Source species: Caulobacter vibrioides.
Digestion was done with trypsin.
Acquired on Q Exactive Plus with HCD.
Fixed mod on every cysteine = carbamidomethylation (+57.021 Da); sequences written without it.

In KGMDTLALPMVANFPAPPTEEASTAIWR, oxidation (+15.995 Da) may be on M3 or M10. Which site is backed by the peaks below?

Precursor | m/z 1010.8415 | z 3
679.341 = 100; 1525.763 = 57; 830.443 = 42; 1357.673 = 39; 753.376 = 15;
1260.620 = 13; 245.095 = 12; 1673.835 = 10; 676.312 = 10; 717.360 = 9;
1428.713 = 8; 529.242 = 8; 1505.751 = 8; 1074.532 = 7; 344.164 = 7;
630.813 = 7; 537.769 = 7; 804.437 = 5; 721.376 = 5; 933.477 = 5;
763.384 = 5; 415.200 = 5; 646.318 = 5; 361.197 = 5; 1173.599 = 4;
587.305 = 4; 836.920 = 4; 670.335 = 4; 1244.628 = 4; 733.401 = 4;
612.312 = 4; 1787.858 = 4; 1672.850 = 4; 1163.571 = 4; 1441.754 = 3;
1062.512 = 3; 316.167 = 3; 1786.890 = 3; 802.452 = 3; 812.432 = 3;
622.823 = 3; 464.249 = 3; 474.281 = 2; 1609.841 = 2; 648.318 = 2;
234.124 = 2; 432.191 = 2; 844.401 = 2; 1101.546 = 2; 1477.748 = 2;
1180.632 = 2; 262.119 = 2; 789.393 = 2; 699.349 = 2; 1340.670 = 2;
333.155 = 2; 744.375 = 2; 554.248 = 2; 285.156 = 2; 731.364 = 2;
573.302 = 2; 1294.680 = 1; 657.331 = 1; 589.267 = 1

Answer: M10 (KGMDTLALPM(ox)VANFPAPPTEEASTAIWR). A fit to b(6) at 646.318, b(7) at 717.360 and b(8) at 830.443 is obtained with M10 and not with M3.

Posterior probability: 99%
Ion assignments: int NF-CO at 234.124 | int PM(ox) at 245.095 | int NF at 262.119 | int VAN at 285.156 | int FPA at 316.167 | int ANF at 333.155 | int PM(ox)V at 344.164 | y(2) at 361.197 | int PM(ox)VA at 415.200 | b(4) at 432.191 | b(9)^2 at 464.249 | y(3) at 474.281 | int PM(ox)VAN at 529.242 | b(10)^2 at 537.769 | int PPTEE at 554.248 | b(11)^2 at 587.305 | b(12)^2 at 622.823 | y(11)^2 at 630.813 | b(6) at 646.318 | y(12)-H2O^2 at 670.335 | int PM(ox)VANF at 676.312 | y(12)^2 at 679.341 | b(7)-H2O at 699.349 | b(7) at 717.360 | y(6) at 733.401 | b(14)-H2O^2 at 744.375 | b(14)^2 at 753.376 | y(14)^2 at 763.384 | a(8) at 802.452 | y(7) at 804.437 | b(8)-H2O at 812.432 | b(8) at 830.443 | y(15)^2 at 836.920 | y(8) at 933.477 | y(9) at 1062.512 | b(10) at 1074.532 | y(10) at 1163.571 | b(11) at 1173.599 | b(12)-CH4SO at 1180.632 | b(12) at 1244.628 | y(11) at 1260.620 | b(13)-CH4SO at 1294.680 | b(13)-H2O at 1340.670 | y(12) at 1357.673 | y(13) at 1428.713 | b(14)-CH4SO at 1441.754 | a(14) at 1477.748 | b(14) at 1505.751 | y(14) at 1525.763 | b(16)-CH4SO at 1609.841 | y(15) at 1672.850 | b(16) at 1673.835 | y(16) at 1786.890